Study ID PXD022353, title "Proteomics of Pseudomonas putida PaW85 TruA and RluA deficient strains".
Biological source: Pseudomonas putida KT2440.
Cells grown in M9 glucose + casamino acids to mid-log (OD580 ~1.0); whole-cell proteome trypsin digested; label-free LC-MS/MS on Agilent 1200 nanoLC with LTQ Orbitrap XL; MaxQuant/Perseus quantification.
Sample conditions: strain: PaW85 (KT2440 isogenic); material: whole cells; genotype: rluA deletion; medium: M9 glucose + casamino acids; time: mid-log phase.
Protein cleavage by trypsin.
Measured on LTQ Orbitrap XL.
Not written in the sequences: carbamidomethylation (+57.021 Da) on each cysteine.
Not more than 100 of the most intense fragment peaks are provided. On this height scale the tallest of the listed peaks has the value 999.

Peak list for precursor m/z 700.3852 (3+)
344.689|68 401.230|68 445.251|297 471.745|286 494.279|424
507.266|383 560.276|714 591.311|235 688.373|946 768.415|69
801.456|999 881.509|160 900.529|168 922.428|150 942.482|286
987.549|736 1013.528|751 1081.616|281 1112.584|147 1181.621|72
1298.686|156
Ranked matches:
1. TVREVVEEAVSVIKDAQAR 90%
Mods: none | Elemental formula: C89H155N27O31 | Calculated monoisotopic mass: 2098.1382 Da | Precursor error: -2.1 ppm | Explained intensity: 91% | From protein: Energy-dependent translational throttle protein EttA (ettA, Q88Q24) | Residues whose order the peaks leave open: T1-E8, A16-R19
Explained peaks: 801.456 [y7+] | 688.373 [y6+] | 1013.528 [b9+] | 987.549 [y9+] | 560.276 [y5+] | 494.279 [y9++] | 507.266 [b9++] | 445.251 [y4+] | 942.482 [b8+] | 471.745 [b8++] | 591.311 [b11-H2O++] | 900.529 [y8+] | 1298.686 [b12+] | 1112.584 [b10+] | 1181.621 [b11-H2O+] | 401.230 [y7++] | 344.689 [y6++]